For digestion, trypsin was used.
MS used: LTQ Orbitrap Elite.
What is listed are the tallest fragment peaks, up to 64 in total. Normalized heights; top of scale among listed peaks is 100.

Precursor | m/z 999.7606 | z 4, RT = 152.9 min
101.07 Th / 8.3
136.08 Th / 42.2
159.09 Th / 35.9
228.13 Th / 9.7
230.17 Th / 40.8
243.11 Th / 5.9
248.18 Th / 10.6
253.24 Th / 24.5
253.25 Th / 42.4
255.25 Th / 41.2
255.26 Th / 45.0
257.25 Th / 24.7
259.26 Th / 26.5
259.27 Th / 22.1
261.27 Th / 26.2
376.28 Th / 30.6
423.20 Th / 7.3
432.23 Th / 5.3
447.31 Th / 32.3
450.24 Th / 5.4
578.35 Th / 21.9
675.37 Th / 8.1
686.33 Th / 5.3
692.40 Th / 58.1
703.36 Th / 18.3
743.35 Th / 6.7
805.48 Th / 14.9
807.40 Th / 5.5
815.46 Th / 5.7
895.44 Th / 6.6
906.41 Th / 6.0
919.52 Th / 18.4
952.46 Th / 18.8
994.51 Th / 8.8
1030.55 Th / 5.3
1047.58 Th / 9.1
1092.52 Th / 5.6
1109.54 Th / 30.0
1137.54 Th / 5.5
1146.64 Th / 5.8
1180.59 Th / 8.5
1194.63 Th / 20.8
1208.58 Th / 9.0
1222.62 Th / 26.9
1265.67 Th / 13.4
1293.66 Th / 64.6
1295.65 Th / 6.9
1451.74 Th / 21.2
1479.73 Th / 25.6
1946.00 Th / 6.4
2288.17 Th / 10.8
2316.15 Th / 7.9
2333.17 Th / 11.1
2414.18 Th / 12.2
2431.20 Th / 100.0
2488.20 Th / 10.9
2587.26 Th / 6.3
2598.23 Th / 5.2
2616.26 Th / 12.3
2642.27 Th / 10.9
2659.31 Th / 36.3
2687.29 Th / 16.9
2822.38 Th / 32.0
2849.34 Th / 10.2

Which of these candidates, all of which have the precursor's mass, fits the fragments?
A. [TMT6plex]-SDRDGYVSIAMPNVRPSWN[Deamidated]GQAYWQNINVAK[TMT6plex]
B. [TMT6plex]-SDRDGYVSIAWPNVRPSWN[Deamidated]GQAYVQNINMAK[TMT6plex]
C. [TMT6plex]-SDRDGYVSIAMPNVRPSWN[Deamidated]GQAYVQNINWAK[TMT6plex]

Selected: B, [TMT6plex]-SDRDGYVSIAWPNVRPSWN[Deamidated]GQAYVQNINMAK[TMT6plex].

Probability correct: 0.90
Assigned peaks: immonium Q (101.07), immonium Y (136.08), immonium W (159.09), int. VQ (228.13), intact tag (230.17), int. QN (243.11), y1 (376.28), b2 (432.23), y2 (447.31), y3 (578.35), y4-NH3 (675.37), b4-NH3 (686.33), y4 (692.40), b4 (703.36), b5-NH3 (743.35), y5 (805.48), b14^2+ (895.44), b6-NH3 (906.41), y6 (919.52), y7-NH3 (1030.55), y7 (1047.58), b8-NH3 (1092.52), b8 (1109.54), y8 (1146.64), a9 (1194.63), b9 (1222.62), a10 (1265.67), b10 (1293.66), a11 (1451.74), b11 (1479.73), b15 (1946.00), y18-H2O (2288.17), b18 (2316.15), b19-NH3 (2414.18), b19 (2431.20), b20 (2488.20), b21-H2O (2598.23), b21 (2616.26), a22 (2659.31), b22 (2687.29)